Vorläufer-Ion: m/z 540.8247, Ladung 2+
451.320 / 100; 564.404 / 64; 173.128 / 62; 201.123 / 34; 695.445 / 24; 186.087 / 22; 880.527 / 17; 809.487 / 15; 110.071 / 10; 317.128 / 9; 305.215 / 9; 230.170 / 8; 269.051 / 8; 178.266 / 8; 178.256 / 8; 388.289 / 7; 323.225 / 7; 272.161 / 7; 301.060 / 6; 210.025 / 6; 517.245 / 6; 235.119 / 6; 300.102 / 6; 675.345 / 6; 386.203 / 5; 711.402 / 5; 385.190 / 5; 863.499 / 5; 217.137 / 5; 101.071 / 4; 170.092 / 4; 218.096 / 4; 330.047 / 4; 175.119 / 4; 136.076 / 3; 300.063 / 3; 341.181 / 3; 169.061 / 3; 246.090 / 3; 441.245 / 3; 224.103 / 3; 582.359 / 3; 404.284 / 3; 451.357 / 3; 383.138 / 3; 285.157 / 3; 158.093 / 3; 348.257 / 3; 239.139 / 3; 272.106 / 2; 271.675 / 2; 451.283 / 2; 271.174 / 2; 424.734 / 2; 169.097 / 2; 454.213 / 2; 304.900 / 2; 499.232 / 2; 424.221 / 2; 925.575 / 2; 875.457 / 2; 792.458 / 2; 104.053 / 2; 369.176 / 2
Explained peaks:
m/z 104.053: immonium M
m/z 158.093: AN-CO internal
m/z 173.128: a2
m/z 186.087: AN internal
m/z 201.123: b2
m/z 218.096: NM-CO internal
m/z 246.090: NM internal
m/z 272.161: b3
m/z 285.157: VAN internal
m/z 305.215: intact tag
m/z 317.128: ANM internal
m/z 369.176: b4-NH3
m/z 386.203: b4
m/z 451.320: y1
m/z 499.232: b5-H2O
m/z 517.245: b5
m/z 564.404: y2
m/z 695.445: y3
m/z 792.458: y4-NH3
m/z 809.487: y4
m/z 863.499: y5-NH3
m/z 880.527: y5
Interpretation: TVANMIK(+304.21)
ID confidence: probable, 95%
Mods: a TMTpro tag on K7; Precursor mass error: +1.4 ppm; Bond coverage: 5 of 6; Observed mass: 1079.635 Da; Residues whose order the peaks leave open: T1-V2

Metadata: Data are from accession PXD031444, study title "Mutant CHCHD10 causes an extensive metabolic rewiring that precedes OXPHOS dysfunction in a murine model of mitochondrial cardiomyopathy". Sample origin: Mus musculus. The sample: material: heart. Enzyme: trypsin. The peptide ions were fragmented by HCD; the mass spectrometer was Orbitrap Fusion Lumos.